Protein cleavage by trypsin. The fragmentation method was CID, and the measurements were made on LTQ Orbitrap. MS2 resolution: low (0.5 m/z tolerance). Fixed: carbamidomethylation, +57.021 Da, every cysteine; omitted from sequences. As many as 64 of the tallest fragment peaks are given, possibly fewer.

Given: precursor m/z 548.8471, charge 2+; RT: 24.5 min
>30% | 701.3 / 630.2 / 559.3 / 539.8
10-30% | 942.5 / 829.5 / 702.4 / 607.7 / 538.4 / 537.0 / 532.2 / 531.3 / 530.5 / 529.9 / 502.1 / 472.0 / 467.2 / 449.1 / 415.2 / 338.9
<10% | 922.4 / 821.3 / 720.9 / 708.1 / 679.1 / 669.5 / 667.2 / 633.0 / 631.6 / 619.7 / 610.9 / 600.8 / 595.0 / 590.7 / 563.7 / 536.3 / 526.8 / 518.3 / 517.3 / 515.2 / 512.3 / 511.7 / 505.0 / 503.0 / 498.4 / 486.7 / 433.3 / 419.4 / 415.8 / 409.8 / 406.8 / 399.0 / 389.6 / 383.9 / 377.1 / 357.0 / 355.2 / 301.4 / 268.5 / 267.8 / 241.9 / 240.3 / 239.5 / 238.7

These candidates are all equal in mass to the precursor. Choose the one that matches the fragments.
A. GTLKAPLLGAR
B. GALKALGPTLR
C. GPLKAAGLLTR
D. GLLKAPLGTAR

C fits best.

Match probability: 0.99
Peak annotations:
502.1,y4
559.3,y5
630.2,y6
701.3,y7
829.5,y8
415.2,y8^2
942.5,y9
472.0,y9^2
267.8,b3
467.2,b5
538.4,b6
821.3,b9
922.4,b10
449.1,b5-H2O
539.8,precursor-H2O^2
702.4,y7+i